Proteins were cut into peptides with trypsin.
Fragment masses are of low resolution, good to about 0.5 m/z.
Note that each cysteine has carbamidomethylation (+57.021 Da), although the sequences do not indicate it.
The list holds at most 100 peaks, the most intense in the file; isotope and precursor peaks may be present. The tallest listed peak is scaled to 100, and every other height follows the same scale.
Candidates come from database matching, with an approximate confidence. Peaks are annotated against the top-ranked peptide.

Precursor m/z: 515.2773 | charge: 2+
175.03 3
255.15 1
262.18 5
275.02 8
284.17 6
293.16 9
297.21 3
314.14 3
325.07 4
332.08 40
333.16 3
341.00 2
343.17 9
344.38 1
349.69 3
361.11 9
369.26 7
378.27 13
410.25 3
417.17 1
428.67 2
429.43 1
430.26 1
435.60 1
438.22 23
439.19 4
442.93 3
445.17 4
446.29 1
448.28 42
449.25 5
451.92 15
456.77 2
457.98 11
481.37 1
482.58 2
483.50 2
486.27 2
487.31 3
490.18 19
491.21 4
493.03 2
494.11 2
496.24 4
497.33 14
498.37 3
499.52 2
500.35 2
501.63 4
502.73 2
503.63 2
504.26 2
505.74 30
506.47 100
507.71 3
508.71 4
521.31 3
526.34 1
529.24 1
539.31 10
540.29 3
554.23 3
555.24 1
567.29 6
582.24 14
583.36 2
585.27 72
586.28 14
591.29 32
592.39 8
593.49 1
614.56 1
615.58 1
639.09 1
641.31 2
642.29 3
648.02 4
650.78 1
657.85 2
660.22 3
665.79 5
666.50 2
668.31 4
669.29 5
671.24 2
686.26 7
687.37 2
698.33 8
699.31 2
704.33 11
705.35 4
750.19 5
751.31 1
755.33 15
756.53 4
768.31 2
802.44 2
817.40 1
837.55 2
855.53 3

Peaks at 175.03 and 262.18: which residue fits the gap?
gap=87.15; residue=serine (S); residue mass=87.03

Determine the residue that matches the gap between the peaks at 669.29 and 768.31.
Observed difference: 99.02. Matching residue: valine (V). Residue mass: 99.07.

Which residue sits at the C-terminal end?
R = arginine.

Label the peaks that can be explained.
175.03 y1 +R; 262.18 y2 +S; 361.11 y3 +V; 448.28 y4 +S; 585.27 y5 +H; 293.16 y5(2+); 698.33 y6 +L; 755.33 y7 +G; 378.27 y7(2+); 451.92 y8(2+) +F; 275.02 b2 +(+27.99)-VF; 332.08 b3 +G; 445.17 b4 +L; 582.24 b5 +H; 669.29 b6 +S; 768.31 b7 +V; 343.17 y3-18; 567.29 y5-18; 314.14 b3-18; 554.23 a5; 641.31 a6; 506.47 precursor-18(2+); 446.29 b4 13C; 449.25 y4 13C; 583.36 b5 13C; 586.28 y5 13C; 699.31 y6 13C; 756.53 y7 13C

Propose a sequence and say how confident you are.
1) (+27.99)-VFGLHSVSR | 0.90

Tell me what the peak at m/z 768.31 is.
The ion observed at m/z 768.31 is b7. It represents the first 7 residues (VFGLHSV), charge 1+.

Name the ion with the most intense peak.
The peak at m/z 506.47 is assigned to precursor-18(2+), which represents the whole peptide after loss of water.